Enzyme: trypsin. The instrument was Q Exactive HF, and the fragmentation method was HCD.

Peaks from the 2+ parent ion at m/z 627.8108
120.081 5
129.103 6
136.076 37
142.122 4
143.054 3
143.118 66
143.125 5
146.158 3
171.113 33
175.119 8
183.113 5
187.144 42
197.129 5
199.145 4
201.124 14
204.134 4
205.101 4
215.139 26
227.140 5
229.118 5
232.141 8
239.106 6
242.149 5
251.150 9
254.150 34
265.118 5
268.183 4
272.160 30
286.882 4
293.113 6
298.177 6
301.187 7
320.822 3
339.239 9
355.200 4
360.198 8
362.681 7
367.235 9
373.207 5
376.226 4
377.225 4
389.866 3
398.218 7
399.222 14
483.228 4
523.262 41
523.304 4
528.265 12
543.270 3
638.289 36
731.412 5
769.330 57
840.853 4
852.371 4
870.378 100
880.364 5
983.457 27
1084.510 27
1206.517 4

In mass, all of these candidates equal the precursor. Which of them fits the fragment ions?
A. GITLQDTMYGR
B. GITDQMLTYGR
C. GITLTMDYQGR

C = GITLTMDYQGR. Matched b and y ion counts: 7 for A, 6 for B and 11 for C.

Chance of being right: 99%
Explained peaks: 870.378 (y7), 143.118 (a2), 769.330 (y6), 187.144 (internal IT-CO), 523.262 (y4), 136.076 (Y immonium), 638.289 (y5), 254.150 (b3-H2O), 171.113 (b2), 272.160 (b3), 983.457 (y8), 1084.510 (y9), 215.139 (internal IT), 367.235 (b4-H2O), 360.198 (y3), 232.141 (y2), 175.119 (y1), 197.129 (internal IT-H2O), 483.228 (y8-H2O^2+), 852.371 (y7-H2O)